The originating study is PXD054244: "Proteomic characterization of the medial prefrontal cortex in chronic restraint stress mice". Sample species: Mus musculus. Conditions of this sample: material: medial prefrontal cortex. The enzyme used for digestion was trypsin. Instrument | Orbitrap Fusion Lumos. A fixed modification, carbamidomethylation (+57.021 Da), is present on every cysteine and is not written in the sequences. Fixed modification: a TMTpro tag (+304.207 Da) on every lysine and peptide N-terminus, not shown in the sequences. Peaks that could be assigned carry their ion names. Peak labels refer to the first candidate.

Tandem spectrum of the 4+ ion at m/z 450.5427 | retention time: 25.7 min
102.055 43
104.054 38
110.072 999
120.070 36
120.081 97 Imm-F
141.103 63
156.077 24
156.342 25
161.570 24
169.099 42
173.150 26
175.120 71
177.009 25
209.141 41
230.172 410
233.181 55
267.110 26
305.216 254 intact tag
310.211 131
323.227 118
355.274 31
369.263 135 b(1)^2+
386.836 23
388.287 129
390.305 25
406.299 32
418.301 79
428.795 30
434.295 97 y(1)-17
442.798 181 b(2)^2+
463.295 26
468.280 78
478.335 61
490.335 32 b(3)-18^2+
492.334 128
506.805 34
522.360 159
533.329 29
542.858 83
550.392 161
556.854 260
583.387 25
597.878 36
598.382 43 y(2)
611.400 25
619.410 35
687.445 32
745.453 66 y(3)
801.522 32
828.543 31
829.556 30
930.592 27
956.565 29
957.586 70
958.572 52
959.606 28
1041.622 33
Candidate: KFLGFFK
Match confidence: 40%
Not ruled out: KFVEHVK, probability 15%; another sequence or form, probability 45%